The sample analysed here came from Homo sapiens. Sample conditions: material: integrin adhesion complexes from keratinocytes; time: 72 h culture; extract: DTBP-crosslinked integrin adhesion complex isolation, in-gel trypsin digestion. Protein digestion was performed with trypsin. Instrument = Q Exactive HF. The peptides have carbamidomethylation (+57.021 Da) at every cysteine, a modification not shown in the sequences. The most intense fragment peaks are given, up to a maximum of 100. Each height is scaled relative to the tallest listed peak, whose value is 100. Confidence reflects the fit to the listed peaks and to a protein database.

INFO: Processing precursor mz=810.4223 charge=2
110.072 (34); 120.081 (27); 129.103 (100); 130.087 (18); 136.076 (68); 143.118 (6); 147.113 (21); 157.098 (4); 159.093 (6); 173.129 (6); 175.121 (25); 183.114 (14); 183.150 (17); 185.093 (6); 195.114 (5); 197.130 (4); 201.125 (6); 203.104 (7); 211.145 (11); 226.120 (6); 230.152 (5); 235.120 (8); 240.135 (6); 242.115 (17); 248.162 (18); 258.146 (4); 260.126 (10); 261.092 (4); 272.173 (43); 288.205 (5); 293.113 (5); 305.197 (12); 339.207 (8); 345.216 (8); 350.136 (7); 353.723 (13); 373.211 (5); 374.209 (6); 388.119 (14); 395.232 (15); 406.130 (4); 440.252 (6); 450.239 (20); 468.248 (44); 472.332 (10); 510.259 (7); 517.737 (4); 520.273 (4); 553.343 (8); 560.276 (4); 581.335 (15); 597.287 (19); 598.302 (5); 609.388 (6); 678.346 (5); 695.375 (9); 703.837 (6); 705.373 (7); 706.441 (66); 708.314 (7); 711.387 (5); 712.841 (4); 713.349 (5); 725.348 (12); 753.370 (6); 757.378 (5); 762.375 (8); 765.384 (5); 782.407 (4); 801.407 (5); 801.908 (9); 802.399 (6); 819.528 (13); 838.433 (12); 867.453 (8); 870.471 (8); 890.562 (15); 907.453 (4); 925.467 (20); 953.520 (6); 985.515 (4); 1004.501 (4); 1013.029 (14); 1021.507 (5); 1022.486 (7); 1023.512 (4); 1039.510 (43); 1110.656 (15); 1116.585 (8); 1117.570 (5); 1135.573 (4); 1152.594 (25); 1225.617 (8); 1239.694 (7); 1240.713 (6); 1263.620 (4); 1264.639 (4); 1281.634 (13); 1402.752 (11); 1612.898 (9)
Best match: (pyro)-QVKEINSLQSDFTK 99%
Elemental formula: C71H114N18O25; Error: +6.0 ppm; Matched intensity: 45%; Measured neutral mass: 1618.830 Da; Order taken from the database: Q1-V2
Peak annotations: 147.113 [y1] | 248.162 [y2] | 395.232 [y3] | 510.259 [y4] | 597.287 [y5] | 725.348 [y6] | 838.433 [y7] | 925.467 [y8] | 1039.510 [y9] | 1152.594 [y10] | 1281.634 [y11] | 705.373 [y12^2+] | 339.207 [b3] | 468.248 [b4] | 581.335 [b5] | 695.375 [b6] | 782.407 [b7] | 1225.617 [b11] | 129.103 [y1-H2O] | 130.087 [y1-NH3] | 230.152 [y2-H2O] | 907.453 [y8-H2O] | 1021.507 [y9-H2O] | 1022.486 [y9-NH3] | 1135.573 [y10-NH3] | 1263.620 [y11-H2O] | 450.239 [b4-H2O] | 678.346 [b6-NH3] | 765.384 [b7-NH3] | 183.114 [a2] | 440.252 [a4] | 801.407 [parent-H2O^2+] | 801.908 [parent-NH3^2+] | 350.136 [int. SDF] | 120.081 [immonium F]